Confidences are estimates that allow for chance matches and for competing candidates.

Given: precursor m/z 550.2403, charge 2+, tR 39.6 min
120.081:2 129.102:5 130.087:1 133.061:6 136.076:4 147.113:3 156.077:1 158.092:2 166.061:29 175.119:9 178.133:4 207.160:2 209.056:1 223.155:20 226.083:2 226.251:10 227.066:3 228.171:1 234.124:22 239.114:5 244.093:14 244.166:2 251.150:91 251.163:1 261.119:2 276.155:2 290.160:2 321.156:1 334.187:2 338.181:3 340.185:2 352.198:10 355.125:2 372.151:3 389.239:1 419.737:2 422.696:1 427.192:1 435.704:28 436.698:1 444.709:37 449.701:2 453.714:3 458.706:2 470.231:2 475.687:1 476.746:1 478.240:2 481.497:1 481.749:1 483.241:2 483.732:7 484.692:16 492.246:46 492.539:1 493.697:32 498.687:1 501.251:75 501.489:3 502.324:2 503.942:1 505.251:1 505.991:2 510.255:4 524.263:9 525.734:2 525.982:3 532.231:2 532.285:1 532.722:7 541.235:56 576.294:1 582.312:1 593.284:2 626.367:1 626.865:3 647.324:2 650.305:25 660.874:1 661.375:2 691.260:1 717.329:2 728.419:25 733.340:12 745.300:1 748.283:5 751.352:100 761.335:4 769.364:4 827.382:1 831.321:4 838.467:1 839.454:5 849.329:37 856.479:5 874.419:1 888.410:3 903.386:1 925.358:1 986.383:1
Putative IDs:
- LHTGS[Phospho]WYR [possible]
- IHTGS[Phospho]WYR [possible]
The sequence fits with Ile and with Leu.
Observed mass: 1098.466 Da
Identified fragments (top candidate): {"y6-H3PO4": 751.352, "b2": 251.150, "parent-H3PO4 2+": 501.251, "parent-H2O 2+": 541.235, "y7-H3PO4 2+": 444.709, "y6": 849.329, "y7 2+": 493.697, "y5-H3PO4": 650.305, "a2": 223.155, "y7-H2O 2+": 484.692, "b3": 352.198, "y1": 175.119, "y3": 524.263, "y5": 748.283, "int. HT": 239.114, "y6-H2O": 831.321, "immonium Y": 136.076, "y2": 338.181, "y7-H3PO4": 888.410, "b3-H2O": 334.187, "b5-H3PO4": 478.240, "y1-NH3": 158.092, "y4-H3PO4": 593.284, "y4": 691.260, "y7": 986.383, "b7": 925.358, "b7-H3PO4": 827.382, "y2-NH3": 321.156}

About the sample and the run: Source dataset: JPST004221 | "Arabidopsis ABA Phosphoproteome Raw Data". Source species: Arabidopsis thaliana. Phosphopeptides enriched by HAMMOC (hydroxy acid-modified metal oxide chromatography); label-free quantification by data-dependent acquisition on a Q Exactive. Sample details: strain: Col-0; genotype: wild type; material: root; treatment: abscisic acid (ABA); dose: 50 µM; time: 0 min; extract: phosphopeptide enrichment (HAMMOC). Protease: trypsin. Run on Q Exactive, fragmented with HCD.